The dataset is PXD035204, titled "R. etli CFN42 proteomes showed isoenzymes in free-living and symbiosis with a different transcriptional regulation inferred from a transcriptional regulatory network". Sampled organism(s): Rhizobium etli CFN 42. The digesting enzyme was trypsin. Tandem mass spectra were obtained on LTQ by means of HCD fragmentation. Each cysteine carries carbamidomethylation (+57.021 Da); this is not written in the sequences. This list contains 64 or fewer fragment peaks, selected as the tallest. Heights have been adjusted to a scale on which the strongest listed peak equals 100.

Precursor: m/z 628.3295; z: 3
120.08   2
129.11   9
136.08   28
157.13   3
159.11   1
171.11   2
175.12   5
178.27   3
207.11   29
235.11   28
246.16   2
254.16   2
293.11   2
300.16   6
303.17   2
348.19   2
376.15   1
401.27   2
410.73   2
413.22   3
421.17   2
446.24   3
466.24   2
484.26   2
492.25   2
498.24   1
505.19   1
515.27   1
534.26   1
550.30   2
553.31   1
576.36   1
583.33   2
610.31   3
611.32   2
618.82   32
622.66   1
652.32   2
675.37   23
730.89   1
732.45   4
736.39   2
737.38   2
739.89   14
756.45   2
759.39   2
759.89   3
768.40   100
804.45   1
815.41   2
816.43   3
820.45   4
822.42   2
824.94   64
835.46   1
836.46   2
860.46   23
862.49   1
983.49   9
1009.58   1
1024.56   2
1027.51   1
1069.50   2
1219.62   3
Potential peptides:
1. YAIGEIPRPPHWSGFR [0.99]
Error: +1.5 ppm; Species: Rhizobium etli; Neutral mass: 1881.967 Da; Order not fixed by the main ion series: P7-R8, P9-H11, S13-F15
Labelled peaks:
120.08   2 immonium F
129.11   9 n/a
136.08   28 immonium Y
157.13   3 n/a
159.11   1 n/a
171.11   2 internal IG
175.12   5 y1
178.27   3 n/a
207.11   29 a2
235.11   28 b2
246.16   2 n/a
254.16   2 internal PR
293.11   2 n/a
300.16   6 internal IGE
303.17   2 n/a
348.19   2 b3
376.15   1 n/a
401.27   2 n/a
410.73   2 n/a
413.22   3 n/a
421.17   2 n/a
446.24   3 n/a
466.24   2 y4
484.26   2 n/a
492.25   2 y8(2+)
498.24   1 n/a
505.19   1 n/a
515.27   1 n/a
534.26   1 b5
550.30   2 y14(3+)
553.31   1 n/a
576.36   1 n/a
583.33   2 n/a
610.31   3 y10-17(2+)
611.32   2 n/a
618.82   32 y10(2+)
622.66   1 p-17(3+)
652.32   2 y5
675.37   23 y11(2+)
730.89   1 y12-18(2+)
732.45   4 n/a
736.39   2 n/a
737.38   2 n/a
739.89   14 y12(2+)
756.45   2 n/a
759.39   2 y13-18(2+)
759.89   3 y13-17(2+)
768.40   100 y13(2+)
804.45   1 n/a
815.41   2 n/a
816.43   3 y14-17(2+)
820.45   4 n/a
822.42   2 n/a
824.94   64 y14(2+)
835.46   1 n/a
836.46   2 n/a
860.46   23 y15(2+)
862.49   1 n/a
983.49   9 y8
1009.58   1 n/a
1024.56   2 n/a
1027.51   1 n/a
1069.50   2 n/a
1219.62   3 y10-17